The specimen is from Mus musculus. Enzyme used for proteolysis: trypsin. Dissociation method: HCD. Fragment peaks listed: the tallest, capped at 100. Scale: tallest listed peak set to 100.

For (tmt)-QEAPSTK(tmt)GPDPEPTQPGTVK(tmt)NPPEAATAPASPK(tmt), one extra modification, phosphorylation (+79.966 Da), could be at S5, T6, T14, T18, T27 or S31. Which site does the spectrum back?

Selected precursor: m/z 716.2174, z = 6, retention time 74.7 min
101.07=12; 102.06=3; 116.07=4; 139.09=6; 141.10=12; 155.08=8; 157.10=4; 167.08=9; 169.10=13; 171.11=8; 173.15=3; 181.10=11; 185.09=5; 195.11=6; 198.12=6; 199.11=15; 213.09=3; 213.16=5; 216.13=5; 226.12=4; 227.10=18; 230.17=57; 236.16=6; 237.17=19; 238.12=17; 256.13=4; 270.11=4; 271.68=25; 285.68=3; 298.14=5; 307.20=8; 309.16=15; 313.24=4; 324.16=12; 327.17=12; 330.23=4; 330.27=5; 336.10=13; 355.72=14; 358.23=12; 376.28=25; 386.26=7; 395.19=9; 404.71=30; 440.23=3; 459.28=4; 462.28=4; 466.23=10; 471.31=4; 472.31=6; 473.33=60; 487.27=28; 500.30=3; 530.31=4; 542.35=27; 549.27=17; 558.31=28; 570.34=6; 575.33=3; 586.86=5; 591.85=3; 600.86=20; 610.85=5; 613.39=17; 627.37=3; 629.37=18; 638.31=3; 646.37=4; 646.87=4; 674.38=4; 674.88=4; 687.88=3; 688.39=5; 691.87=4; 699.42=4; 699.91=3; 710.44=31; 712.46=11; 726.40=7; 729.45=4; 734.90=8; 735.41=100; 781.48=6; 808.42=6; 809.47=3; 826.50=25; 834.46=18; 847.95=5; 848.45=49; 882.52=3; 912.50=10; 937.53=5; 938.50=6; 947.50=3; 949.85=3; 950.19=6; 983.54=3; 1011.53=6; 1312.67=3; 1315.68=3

Ion(s) y5++ at 404.71, y6++ at 440.23 and y5 at 808.42: match for S31, no match for T27. Checked against y5++ at 404.71, y5 at 808.42 and b21+++ at 949.85: S31 fits, no fit for T18. The observation of y5++ at 404.71, y5 at 808.42 and b15++ at 1011.53 is consistent with S31 and inconsistent with T14. Result: site S31, (tmt)-QEAPSTK(tmt)GPDPEPTQPGTVK(tmt)NPPEAATAPAS(ph)PK(tmt).

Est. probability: 99%
What each peak is: {"y1": 376.28, "y2": 473.33, "y2++": 237.17, "y5": 808.42, "y5++": 404.71, "y6++": 440.23, "b1": 358.23, "b2": 487.27, "b3": 558.31, "b7++": 600.86, "b8++": 629.37, "b10++": 735.41, "b12++": 848.45, "b14++": 947.50, "b15++": 1011.53, "b21+++": 949.85, "y3-H3PO4": 542.35, "y3-H3PO4++": 271.68, "y4-H3PO4": 613.39, "y4-H3PO4++": 307.20, "y5-H3PO4": 710.44, "y5-H3PO4++": 355.72, "y6-H3PO4": 781.48, "y7-H3PO4": 882.52, "y12-H3PO4++": 674.38, "b7-H2O++": 591.85, "b10-H2O++": 726.40, "b14-H2O++": 938.50, "a1": 330.23, "a2": 459.28, "a3": 530.31, "AP-CO internal": 141.10, "GP internal": 155.08, "PS-CO internal": 157.10, "PS-H2O internal": 167.08, "AP internal": 169.10, "PT-CO internal": 171.11, "PT-H2O internal": 181.10, "PS internal": 185.09, "PP internal": 195.11, "QP-CO internal": 198.12, "PT internal": 199.11, "PD internal": 213.09, "QP internal": 226.12, "PE internal": 227.10, "APS-H2O internal": 238.12, "APS internal": 256.13, "GPD internal": 270.11, "EAP internal": 298.14, "NPP internal": 309.16, "PEP internal": 324.16, "PTQ internal": 327.17, "PAS(ph) internal": 336.10, "PPEA internal": 395.19, "PPEAA internal": 466.23, "K(tmt)N internal": 472.31, "K(tmt)GPD internal": 627.37, "PGTVK(tmt) internal": 712.46, "PGTVK(tmt)N internal": 826.50, "imm(Q)": 101.07, "imm(E)": 102.06, "cleaved tag": 230.17, "y12-H3PO4++ isotope": 674.88, "b21+++ isotope": 950.19}